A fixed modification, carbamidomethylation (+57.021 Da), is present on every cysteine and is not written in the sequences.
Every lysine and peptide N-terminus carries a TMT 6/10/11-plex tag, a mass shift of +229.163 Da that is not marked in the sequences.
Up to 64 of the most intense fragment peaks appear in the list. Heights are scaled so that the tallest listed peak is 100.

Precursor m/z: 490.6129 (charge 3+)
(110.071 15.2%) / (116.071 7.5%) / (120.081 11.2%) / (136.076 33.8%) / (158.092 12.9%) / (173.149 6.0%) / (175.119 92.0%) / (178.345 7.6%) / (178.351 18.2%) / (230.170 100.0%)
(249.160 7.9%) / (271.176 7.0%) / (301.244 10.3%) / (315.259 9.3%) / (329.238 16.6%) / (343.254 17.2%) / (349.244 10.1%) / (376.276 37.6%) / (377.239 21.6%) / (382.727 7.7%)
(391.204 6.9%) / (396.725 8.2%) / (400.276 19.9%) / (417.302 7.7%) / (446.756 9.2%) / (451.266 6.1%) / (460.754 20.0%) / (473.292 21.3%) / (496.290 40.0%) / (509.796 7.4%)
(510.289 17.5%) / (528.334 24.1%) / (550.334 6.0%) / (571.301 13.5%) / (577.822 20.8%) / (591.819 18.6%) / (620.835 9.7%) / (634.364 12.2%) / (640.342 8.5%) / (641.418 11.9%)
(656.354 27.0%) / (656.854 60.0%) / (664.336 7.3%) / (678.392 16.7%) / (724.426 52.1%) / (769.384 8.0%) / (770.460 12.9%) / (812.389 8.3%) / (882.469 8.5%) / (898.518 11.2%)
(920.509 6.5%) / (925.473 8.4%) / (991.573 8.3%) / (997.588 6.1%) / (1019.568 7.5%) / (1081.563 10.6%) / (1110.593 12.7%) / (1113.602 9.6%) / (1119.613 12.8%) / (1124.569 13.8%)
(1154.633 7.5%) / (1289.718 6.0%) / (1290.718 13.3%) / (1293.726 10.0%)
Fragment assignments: tag ion at 230.170, y1 at 175.119, imm. Y at 136.076, b3 at 528.334, b2 at 400.276, y5 at 678.392, b1 at 329.238, y9-NH3 at 1124.569, y9(2+) at 571.301, y1-NH3 at 158.092, b4 at 641.418, a1 at 301.244, y7-NH3 at 925.473, y6-NH3 at 812.389, a7 at 991.573, b7 at 1019.568, y2-NH3 at 271.176, b6 at 920.509, y3 at 451.266, y4 at 550.334
Peptide candidates:
1) VAQLEQVYIR with a sodium ion in place of a proton (+21.982 Da) (unlocalised) [probable]
Source protein: Small nuclear ribonucleoprotein Sm D3 (SNRPD3, P62318); Protein's organism: Homo sapiens

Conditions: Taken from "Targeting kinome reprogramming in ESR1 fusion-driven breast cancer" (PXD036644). Species listed for the study: Homo sapiens and Mus musculus. The sample: material: patient-derived xenograft tumor; clinical group: ER-positive breast cancer; fraction: 04. Digestion was done with trypsin. The peptide ions were fragmented by HCD; the mass spectrometer was LTQ Orbitrap.